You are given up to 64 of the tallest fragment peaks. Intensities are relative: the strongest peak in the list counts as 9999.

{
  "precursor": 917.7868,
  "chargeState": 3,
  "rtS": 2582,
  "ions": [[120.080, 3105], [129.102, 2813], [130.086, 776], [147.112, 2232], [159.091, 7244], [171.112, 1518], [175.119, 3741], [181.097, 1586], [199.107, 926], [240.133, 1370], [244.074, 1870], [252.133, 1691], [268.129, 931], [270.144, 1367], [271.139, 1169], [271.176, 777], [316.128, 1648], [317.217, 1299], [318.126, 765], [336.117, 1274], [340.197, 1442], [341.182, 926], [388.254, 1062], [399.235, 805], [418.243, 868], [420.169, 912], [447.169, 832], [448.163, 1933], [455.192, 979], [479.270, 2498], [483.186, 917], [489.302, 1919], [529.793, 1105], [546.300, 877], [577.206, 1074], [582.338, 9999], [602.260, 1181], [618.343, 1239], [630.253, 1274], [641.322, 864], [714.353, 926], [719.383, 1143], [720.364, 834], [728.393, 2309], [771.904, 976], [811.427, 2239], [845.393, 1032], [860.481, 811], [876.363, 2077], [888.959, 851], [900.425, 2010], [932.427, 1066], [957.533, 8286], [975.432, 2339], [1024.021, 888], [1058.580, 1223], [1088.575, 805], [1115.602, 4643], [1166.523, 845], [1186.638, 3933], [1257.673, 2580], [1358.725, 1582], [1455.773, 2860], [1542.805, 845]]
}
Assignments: imm F = 120.080, y1-18 = 129.102, y1-17 = 130.086, y1 = 147.112, imm W = 159.091, internal GL = 171.112, internal PT-18 = 181.097, internal PT = 199.107, b2-18 = 244.074, internal PTA-18 = 252.133, internal PTA = 270.144, internal GNV = 271.139, internal WE = 316.128, y3 = 317.217, internal MW = 318.126, internal PNK = 340.197, internal PTAA = 341.182, y4 = 388.254, internal KGNV = 399.235, a3 = 420.169, internal MWE = 447.169, b3 = 448.163, y9^2 = 479.270, y5 = 489.302, y10^2 = 529.793, b4 = 577.206, y6 = 618.343, internal PNKETA = 641.322, y15-18^2 = 719.383, y15^2 = 728.393, y16^2 = 771.904, y8 = 860.481, b7 = 876.363, y18^2 = 888.959, y9 = 957.533, b8 = 975.432, y21^2 = 1024.021, y10 = 1058.580, y11 = 1115.602, y12 = 1186.638, y13 = 1257.673, y14 = 1358.725, y15 = 1455.773, y16 = 1542.805
Candidate sequences: {"(+43.01)-SMWEKGNVFSSPTAAGTPNKETAGLK": "confident"}
Modifications: carbamylation on the N-terminus
Formula: C119H187N33O40S
Calculated monoisotopic mass: 2750.3334 Da
Precursor error: +1.9 ppm
Explained intensity: 71%
Bond coverage: 19 of 25
Protein's organism: Homo sapiens
Neutral mass: 2750.339 Da
Stretches of unproven order: S1-W3, G6-N7, F9-S10, N19-K20, G24-L25

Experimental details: The sample material stems from Homo sapiens. The sample: clinical group: histologically normal; time: fetal; material: testis; extract: basic reversed-phase peptide fractionation; method: basic reversed-phase fractionation, LTQ Orbitrap Elite; fraction: 29. Peptides were produced with trypsin as the protease. Fragmentation | HCD.